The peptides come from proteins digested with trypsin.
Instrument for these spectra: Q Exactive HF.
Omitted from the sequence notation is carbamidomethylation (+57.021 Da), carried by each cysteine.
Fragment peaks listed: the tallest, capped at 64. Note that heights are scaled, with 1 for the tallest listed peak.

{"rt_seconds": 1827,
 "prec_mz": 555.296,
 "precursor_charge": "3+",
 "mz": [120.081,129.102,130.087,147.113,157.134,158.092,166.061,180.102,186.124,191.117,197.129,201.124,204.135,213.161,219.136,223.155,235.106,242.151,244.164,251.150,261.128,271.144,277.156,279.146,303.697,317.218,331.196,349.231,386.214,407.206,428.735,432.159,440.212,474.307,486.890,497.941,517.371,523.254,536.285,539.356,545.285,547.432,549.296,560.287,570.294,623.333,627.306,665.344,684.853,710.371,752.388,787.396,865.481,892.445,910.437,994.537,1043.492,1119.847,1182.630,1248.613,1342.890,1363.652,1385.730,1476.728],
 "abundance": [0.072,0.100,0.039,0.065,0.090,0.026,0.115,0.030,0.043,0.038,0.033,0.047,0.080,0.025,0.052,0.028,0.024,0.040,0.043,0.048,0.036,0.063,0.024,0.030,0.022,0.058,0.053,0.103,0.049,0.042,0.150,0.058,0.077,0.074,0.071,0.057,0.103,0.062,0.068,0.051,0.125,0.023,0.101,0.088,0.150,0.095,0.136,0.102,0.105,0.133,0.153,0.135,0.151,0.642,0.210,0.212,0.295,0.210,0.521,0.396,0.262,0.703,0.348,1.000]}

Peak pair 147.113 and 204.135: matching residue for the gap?
For a gap of 57.022, the match is glycine (G), with residue mass 57.021.

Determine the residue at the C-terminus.
Lysine (K).

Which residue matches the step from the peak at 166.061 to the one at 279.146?
Observed 113.085, residue mass 113.084, matched to leucine or isoleucine (L/I).

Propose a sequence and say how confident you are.
(+27.99)-HIQLAIRNDEELGK
Chance of being right: 0.85
Other candidates: anything else (0.15)

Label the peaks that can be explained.
y1-H2O 129.102
y1-NH3 130.087
y1 147.113
b1 166.061
y2-H2O 186.124
y2 204.135
a2 251.150
b2 279.146
y3 317.218
b3 407.206
b9-H2O^2 536.285
b9^2 545.285
precursor-H2O^3 549.296
b11-H2O^2 665.344
y12-NH3^2 684.853
y12 1385.730

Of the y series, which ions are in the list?
y1, y2, y3 and y12.

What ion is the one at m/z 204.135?
m/z 204.135: y2, the last 2 residues (GK), charge 1+.

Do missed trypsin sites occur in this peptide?
1, after R7.